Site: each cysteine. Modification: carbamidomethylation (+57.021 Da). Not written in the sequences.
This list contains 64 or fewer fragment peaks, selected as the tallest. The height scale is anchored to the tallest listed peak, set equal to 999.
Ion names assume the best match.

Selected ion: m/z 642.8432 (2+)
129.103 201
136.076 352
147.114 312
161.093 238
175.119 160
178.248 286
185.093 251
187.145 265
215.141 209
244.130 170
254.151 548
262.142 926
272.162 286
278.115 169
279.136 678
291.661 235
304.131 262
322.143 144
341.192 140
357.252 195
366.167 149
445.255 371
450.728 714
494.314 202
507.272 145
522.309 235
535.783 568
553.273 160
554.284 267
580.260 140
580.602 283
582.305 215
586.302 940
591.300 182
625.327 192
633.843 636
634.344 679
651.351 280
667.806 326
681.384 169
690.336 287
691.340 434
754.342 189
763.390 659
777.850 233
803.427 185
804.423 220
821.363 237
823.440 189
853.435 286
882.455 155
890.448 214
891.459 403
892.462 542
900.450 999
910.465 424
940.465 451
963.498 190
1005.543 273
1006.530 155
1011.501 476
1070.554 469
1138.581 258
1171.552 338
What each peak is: 147.114 -> y1 | 262.142 -> y2 | 634.344 -> y6 | 763.390 -> y7 | 900.450 -> y8 | 450.728 -> y8++ | 507.272 -> y9++ | 1070.554 -> y10 | 535.783 -> y10++ | 586.302 -> y11++ | 215.141 -> b2 | 272.162 -> b3 | 522.309 -> b5 | 651.351 -> b6 | 823.440 -> b8 | 910.465 -> b9 | 1138.581 -> b11 | 129.103 -> y1-H2O | 244.130 -> y2-H2O | 254.151 -> b3-H2O | 892.462 -> b9-H2O | 1005.543 -> b10-H2O | 187.145 -> a2 | 494.314 -> a5 | 633.843 -> prec-H2O++
Candidate: LTGLHETASIDK (confidence 99%)
Elemental formula: C55H93N15O20
Monoisotopic mass: 1283.6721 Da
Precursor mass error: -0.2 ppm
Share of listed intensity explained: 53%
Bonds covered: 10 of 11
Species: Caenorhabditis elegans
Likely also present: TSPSGYYCASGDVHGNVR (3+, m/z 642.95): 175.119 -> y1 | 445.255 -> y4 | 681.384 -> y6 | 853.435 -> y8 | 940.465 -> y9 | 1011.501 -> y10

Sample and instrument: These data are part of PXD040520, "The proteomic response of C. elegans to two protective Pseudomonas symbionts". Source organism: Caenorhabditis elegans. The sample: material: whole body; genotype: wild type; treatment: Pseudomonas lurida MYb11; time: 12 h post L4 (young adult); medium: peptone-free medium plates. Peptides were produced with trypsin as the protease. Peptides were fragmented with HCD and the spectra were recorded on Orbitrap Fusion Lumos.